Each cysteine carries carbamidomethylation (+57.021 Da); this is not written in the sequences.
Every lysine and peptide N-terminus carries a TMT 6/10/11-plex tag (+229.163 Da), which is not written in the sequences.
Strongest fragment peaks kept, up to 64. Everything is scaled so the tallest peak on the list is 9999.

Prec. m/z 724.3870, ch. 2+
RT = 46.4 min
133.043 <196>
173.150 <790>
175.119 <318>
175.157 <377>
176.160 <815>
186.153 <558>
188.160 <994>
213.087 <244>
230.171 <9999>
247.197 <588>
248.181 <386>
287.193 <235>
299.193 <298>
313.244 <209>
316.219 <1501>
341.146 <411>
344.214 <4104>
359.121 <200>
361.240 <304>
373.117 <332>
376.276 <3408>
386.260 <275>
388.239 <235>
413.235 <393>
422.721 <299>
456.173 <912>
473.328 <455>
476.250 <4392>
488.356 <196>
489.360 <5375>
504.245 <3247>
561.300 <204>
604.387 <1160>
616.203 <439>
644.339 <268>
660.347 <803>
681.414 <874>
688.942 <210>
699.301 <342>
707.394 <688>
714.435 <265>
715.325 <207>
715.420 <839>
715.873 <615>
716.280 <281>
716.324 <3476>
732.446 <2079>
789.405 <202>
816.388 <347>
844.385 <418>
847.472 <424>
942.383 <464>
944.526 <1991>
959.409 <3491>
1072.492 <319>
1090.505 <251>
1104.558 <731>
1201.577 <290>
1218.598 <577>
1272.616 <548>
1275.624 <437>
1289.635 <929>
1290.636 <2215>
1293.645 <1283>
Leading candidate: NCPDQDLK
Match confidence: 0.99
Elemental formula: C55[13C]8H104N14[15N]2O20S
Calculated monoisotopic mass: 1446.7543 Da
Mass error: +3.6 ppm
Share of listed intensity explained: 74%
Bonds covered: 7 of 7
From protein: Calcium-dependent secretion activator 1 (Cadps, Q80TJ1)
Location: 500-507
Taxon: Mus musculus
Observed mass: 1446.759 Da
Order not shown by the fragments: none
Marked peaks:
133.043 <196> (imm C(cam))
173.150 <790> (?)
175.119 <318> (?)
175.157 <377> (?)
176.160 <815> (?)
186.153 <558> (?)
188.160 <994> (?)
213.087 <244> (PD internal)
230.171 <9999> (whole tag)
247.197 <588> (?)
248.181 <386> (?)
287.193 <235> (?)
299.193 <298> (?)
313.244 <209> (?)
316.219 <1501> (a1)
341.146 <411> (PDQ internal)
344.214 <4104> (b1)
359.121 <200> (DQD internal)
361.240 <304> (?)
373.117 <332> (CPD internal)
376.276 <3408> (y1)
386.260 <275> (?)
388.239 <235> (?)
413.235 <393> (?)
422.721 <299> (?)
456.173 <912> (PDQD internal)
473.328 <455> (?)
476.250 <4392> (a2)
488.356 <196> (?)
489.360 <5375> (y2)
504.245 <3247> (b2)
561.300 <204> (?)
604.387 <1160> (y3)
616.203 <439> (?)
644.339 <268> (?)
660.347 <803> (?)
681.414 <874> (?)
688.942 <210> (?)
699.301 <342> (b4-NH3)
707.394 <688> (?)
714.435 <265> (y4-H2O)
715.325 <207> (?)
715.420 <839> (y4-NH3)
715.873 <615> (precursor-NH3²⁺)
716.280 <281> (?)
716.324 <3476> (b4)
732.446 <2079> (y4)
789.405 <202> (?)
816.388 <347> (a5)
844.385 <418> (b5)
847.472 <424> (y5)
942.383 <464> (b6-NH3)
944.526 <1991> (y6)
959.409 <3491> (b6)
1072.492 <319> (b7)
1090.505 <251> (?)
1104.558 <731> (y7)
1201.577 <290> (?)
1218.598 <577> (?)
1272.616 <548> (?)
1275.624 <437> (?)
1289.635 <929> (?)
1290.636 <2215> (?)
1293.645 <1283> (?)

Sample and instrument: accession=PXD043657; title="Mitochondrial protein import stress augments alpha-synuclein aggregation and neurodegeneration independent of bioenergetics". Species sampled: Mus musculus. Conditions of this sample: material: spinal cord, Triton X-100 insoluble fraction; extract: 0.5% Triton X-100 insoluble fraction. The digest was prepared with trypsin. Spectra from Orbitrap Fusion Lumos.